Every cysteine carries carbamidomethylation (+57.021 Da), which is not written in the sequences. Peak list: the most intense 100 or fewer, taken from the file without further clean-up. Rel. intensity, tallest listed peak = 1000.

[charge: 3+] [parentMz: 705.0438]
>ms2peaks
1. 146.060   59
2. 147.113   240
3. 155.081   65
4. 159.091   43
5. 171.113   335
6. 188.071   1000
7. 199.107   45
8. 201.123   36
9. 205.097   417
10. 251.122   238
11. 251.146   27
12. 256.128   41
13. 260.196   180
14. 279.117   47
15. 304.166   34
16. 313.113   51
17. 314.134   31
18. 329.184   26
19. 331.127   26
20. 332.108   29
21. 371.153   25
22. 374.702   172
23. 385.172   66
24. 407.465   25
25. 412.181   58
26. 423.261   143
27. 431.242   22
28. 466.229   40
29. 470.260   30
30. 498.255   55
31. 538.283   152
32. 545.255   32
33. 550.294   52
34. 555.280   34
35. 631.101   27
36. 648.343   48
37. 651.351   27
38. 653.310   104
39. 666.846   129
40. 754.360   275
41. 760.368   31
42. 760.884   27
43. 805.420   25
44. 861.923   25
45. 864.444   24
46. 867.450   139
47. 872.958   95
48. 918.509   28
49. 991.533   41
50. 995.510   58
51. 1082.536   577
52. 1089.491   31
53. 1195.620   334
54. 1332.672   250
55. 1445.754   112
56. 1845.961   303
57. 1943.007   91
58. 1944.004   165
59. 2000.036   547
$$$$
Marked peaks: 147.113 y1, 155.081 int. GP, 171.113 b2, 199.107 int. PT, 201.123 int. LS, 256.128 int. GPT, 260.196 y2, 314.134 int. PTD, 329.184 int. LSQ, 332.108 int. TDD, 371.153 int. GPTD, 385.172 int. PTDA, 423.261 y3, 466.229 b5-H2O, 498.255 y8^2+, 538.283 y4, 555.280 b6, 648.343 y17^3+, 653.310 y5, 666.846 y11^2+, 754.360 y6, 864.444 y15-NH3^2+, 867.450 y7, 872.958 y15^2+, 918.509 b9, 995.510 y8, 1082.536 y9, 1195.620 y10, 1332.672 y11, 1445.754 y12, 1845.961 y16, 1943.007 y17, 1944.004 y17 isotope, 2000.036 y18
Putative IDs:
#1 IGPTDALLHLSQITDDYLK (prob. 99%)
PTMs: none
Molecular formula: C95H153N23O31
Calculated mass: 2112.1103 Da
Matched intensity: 65%
Backbone bonds with an ion: 17 of 18
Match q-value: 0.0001
Species: Nitrososphaera viennensis
Measured neutral mass: 2112.110 Da

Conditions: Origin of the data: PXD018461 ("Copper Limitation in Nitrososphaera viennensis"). The sample comes from Nitrososphaera viennensis EN76. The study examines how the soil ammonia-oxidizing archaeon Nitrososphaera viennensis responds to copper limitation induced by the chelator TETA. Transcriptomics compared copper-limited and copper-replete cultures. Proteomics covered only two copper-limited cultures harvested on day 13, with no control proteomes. Sample conditions: strain: EN76; material: cells; treatment: copper limitation (TETA chelator); time: 13 days; extract: TRIzol protein extract. Enzyme used for proteolysis: trypsin. Acquired on Q Exactive Plus. Processing: isotope clusters collapsed and converted to charge 1; other peaks left as measured.